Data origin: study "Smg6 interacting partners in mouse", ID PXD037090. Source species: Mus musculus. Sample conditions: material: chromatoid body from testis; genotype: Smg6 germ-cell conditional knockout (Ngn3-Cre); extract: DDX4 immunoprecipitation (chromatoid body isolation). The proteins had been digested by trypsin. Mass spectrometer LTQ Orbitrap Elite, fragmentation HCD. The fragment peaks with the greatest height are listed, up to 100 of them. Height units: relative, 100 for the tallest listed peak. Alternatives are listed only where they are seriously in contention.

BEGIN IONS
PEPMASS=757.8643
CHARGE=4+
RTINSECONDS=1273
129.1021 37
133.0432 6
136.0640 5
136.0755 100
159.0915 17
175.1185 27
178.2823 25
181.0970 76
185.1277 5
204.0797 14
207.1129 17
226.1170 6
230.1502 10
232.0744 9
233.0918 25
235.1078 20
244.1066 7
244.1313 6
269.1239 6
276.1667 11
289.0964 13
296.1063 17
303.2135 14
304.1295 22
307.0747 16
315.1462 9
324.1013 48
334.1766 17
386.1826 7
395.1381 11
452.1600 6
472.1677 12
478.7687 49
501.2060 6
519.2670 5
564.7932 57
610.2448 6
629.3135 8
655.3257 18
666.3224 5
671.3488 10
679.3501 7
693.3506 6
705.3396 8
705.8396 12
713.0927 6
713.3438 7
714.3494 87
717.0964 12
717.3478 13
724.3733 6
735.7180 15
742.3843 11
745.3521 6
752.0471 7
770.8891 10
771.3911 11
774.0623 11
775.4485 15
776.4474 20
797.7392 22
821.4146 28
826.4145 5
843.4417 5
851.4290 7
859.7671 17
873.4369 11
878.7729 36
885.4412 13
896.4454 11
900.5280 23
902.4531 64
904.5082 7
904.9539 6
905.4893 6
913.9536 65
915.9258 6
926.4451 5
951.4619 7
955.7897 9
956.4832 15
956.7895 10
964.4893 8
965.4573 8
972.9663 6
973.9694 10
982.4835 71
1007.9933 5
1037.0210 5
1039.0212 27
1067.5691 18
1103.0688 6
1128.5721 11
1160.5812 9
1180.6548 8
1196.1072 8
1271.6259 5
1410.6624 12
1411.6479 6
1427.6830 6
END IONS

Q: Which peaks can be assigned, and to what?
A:
175.1185,y1
843.4417,y6
478.7687,y7++
1128.5721,y9
564.7932,y9++
1427.6830,y12
714.3494,y12++
770.8891,y13++
821.4146,y14++
885.4412,y15++
913.9536,y16++
982.4835,y17++
655.3257,y17+++
1039.0212,y18++
1103.0688,y19++
735.7180,y19+++
1160.5812,y20++
774.0623,y20+++
1196.1072,y21++
797.7392,y21+++
859.7671,y22+++
878.7729,y23+++
902.4531,y24+++
955.7897,y25+++
717.0964,y25++++
324.1013,b2
395.1381,b3
452.1600,b4
679.3501,y5-NH3
826.4145,y6-NH3
1410.6624,y12-NH3
705.3396,y12-H2O++
705.8396,y12-NH3++
904.9539,y16-H2O++
973.9694,y17-NH3++
296.1063,a2
204.0797,int C(cam)A-CO
232.0744,int C(cam)A
244.1066,int GW
244.1313,int DK
289.0964,int C(cam)AG
315.1462,int AGW
386.1826,int AGWA
472.1677,int PSDGD
133.0432,immonium C(cam)
136.0755,immonium Y
159.0915,immonium W
717.3478,y25++++ M+1
771.3911,y13++ M+1

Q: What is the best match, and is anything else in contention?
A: YC(cam)AGWADKIHGQTIPSDGDIFTYTRR
Match confidence: 99%